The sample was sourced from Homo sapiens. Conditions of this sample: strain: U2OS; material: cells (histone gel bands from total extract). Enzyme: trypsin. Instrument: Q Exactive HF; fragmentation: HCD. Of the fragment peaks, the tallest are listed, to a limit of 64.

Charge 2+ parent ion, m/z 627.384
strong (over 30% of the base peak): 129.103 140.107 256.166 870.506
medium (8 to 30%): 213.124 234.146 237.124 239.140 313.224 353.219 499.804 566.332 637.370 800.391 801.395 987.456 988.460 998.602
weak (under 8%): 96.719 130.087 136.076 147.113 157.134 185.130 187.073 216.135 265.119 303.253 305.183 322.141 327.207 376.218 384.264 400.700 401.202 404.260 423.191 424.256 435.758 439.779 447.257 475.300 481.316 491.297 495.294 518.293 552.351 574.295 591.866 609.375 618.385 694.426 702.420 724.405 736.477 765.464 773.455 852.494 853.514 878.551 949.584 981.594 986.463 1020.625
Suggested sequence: AK[+56.0262]KPAK[+56.0262]AAAASK [0.90]
Calculated mass: 1252.7503 Da; Bonds covered: 11 of 11; From protein: Histone H1.1 (H1-1, Q02539); Organism: Homo sapiens; Neutral mass: 1252.753 Da
Ions assigned: 870.506 is y(9); 256.166 is b(2); 129.103 is y(1)-H2O; 998.602 is y(10); 499.804 is y(10)^2; 239.140 is b(2)-NH3; 234.146 is y(2); 566.332 is PAK[+56.0262]AAA internal; 313.224 is K[+56.0262]K internal; 353.219 is PAK[+56.0262] internal; 518.293 is y(6); 495.294 is PAK[+56.0262]AA internal; 424.256 is PAK[+56.0262]A internal; 147.113 is y(1); 852.494 is y(9)-H2O; 447.257 is y(5); 305.183 is y(3); 702.420 is y(7); 591.866 is y(11)^2; 376.218 is y(4); 435.758 is y(9)^2; 1020.625 is b(10); 773.455 is y(8); 736.477 is b(6); 439.779 is b(8)^2; 130.087 is y(1)-NH3; 552.351 is b(5); 618.385 is precursor-H2O^2; 216.135 is y(2)-H2O; 404.260 is b(7)^2; 384.264 is b(3); 481.316 is b(4); 878.551 is b(8); 491.297 is y(10)-NH3^2; 475.300 is b(9)^2; 949.584 is b(9)